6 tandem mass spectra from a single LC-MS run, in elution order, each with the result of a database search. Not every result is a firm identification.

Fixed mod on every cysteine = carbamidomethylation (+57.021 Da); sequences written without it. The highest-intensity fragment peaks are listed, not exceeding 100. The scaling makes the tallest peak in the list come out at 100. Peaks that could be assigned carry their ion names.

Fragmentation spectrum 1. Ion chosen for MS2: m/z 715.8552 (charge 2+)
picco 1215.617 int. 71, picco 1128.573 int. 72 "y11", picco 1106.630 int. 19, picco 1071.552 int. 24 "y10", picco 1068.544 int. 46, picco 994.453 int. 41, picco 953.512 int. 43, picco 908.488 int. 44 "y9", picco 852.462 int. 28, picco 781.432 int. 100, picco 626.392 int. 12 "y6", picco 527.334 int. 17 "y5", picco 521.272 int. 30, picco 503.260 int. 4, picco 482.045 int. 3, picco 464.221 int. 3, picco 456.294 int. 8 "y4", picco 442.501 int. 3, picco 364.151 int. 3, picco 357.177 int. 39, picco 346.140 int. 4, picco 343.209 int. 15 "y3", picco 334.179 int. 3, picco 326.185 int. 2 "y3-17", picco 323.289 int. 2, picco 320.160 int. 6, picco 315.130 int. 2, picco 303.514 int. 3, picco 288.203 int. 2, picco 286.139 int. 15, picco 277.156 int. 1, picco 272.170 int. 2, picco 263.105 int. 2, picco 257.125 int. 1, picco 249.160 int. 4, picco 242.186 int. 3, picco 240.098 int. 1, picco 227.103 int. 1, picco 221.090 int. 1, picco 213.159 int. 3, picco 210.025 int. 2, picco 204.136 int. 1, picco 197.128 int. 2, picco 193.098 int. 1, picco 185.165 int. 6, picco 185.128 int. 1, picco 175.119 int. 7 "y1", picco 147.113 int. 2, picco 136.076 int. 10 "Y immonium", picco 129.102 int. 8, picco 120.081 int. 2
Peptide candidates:
  GGSTGYD[-18.0106]NAVALPAR (highly likely, 85%)
  other (less likely, 15%)
Elemental formula: C61H95N19O21
Explained intensity: 29%

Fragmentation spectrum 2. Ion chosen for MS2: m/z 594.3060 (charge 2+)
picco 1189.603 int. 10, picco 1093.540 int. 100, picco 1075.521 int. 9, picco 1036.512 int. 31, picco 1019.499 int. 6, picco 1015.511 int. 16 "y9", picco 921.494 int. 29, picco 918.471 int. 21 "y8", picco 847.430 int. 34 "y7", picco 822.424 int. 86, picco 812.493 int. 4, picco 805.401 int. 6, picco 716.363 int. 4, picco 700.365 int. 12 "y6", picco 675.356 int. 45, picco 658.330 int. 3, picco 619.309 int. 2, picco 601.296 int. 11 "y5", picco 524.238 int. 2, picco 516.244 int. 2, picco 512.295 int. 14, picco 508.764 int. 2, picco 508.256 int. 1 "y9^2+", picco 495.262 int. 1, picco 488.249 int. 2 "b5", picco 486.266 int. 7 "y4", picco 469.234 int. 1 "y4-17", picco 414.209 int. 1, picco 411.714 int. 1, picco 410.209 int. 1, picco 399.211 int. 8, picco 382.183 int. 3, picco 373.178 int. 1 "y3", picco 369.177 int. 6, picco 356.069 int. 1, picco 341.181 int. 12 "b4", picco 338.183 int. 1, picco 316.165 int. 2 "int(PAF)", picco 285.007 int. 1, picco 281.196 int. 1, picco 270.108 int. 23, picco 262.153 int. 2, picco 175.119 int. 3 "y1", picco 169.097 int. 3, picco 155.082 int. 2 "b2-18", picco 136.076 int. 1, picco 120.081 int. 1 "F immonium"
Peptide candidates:
  TAPAFVDLD[-18.0106]TR (more likely than not, 75%)
  TAPAFVDLDT[-18.0106]R (less likely, 15%)

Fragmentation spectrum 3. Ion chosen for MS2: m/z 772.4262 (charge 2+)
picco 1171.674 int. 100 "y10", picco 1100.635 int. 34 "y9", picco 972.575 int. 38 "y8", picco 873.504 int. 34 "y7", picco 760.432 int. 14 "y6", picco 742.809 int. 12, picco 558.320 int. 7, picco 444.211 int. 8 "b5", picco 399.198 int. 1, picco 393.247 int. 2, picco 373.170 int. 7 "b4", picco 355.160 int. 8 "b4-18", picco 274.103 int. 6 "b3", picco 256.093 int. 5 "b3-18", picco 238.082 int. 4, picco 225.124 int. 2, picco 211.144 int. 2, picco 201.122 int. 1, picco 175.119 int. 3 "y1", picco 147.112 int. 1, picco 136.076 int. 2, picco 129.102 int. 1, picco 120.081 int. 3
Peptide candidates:
  [+27.9949]-ASSVAQVLNTLKER (highly likely, 85%)
  other (less likely, 15%)
Elemental formula: C65H114N20O23
Explained intensity: 87%

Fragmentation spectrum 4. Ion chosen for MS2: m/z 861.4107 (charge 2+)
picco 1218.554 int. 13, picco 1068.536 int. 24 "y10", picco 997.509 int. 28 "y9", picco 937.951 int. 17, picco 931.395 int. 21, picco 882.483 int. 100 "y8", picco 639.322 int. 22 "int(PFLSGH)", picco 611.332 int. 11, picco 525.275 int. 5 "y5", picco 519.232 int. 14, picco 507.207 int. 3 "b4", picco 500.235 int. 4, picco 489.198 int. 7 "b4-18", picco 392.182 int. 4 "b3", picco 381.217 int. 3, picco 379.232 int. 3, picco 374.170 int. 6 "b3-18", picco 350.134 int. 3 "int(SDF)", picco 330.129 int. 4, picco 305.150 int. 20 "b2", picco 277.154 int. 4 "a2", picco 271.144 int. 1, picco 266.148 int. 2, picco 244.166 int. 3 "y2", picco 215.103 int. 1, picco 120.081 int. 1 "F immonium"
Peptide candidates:
  [+27.9949]-YISDFADPFLSGHPK (highly likely, 85%)
  other (less likely, 15%)
Elemental formula: C81H112N18O24
Explained intensity: 71%

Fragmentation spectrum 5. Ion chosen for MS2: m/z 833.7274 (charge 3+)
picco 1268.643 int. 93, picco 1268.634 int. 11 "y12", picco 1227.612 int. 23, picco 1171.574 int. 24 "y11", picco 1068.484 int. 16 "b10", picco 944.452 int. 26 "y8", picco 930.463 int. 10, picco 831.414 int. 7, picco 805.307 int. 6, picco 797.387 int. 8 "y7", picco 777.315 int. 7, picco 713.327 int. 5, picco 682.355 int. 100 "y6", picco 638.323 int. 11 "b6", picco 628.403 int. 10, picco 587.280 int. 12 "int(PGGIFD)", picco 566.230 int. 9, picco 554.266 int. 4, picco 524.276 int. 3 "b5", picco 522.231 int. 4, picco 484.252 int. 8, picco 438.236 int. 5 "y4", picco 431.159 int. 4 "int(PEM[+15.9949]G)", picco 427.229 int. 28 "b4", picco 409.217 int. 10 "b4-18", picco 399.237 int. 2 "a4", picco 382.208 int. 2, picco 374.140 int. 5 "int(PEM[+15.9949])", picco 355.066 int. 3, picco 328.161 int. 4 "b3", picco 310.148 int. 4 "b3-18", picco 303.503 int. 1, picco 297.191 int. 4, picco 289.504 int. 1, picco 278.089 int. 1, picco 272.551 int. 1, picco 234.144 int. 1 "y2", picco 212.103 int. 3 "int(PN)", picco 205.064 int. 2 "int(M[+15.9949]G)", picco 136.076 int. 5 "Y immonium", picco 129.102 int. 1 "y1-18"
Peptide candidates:
  [+27.9949]-GNKVPNPEM[+15.9949]GYPGGIFDPFGFSK (highly likely, 85%)
  other (less likely, 15%)
Elemental formula: C115H163N27O34S
Explained intensity: 59%

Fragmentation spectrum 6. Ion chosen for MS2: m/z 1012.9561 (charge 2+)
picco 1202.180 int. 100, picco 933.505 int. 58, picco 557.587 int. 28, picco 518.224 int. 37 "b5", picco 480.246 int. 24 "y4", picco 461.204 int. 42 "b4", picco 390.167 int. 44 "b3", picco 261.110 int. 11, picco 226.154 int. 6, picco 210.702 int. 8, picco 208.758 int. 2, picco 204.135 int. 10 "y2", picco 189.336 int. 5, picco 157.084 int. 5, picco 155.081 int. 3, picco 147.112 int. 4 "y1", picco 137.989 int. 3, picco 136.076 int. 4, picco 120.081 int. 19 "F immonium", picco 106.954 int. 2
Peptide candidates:
  [+27.9949]-DVFAGIDDDINDQVEFGK (about even, 40%)
  other (about even, 60%)

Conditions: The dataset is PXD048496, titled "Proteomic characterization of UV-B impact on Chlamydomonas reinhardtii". The sample was taken from Chlamydomonas reinhardtii. The sample: material: cells, membrane-enriched pellet; treatment: UV-B; time: 16 h; medium: High Salt Medium. The proteins underwent trypsin digestion. Mass spectrometer used: Q Exactive HF.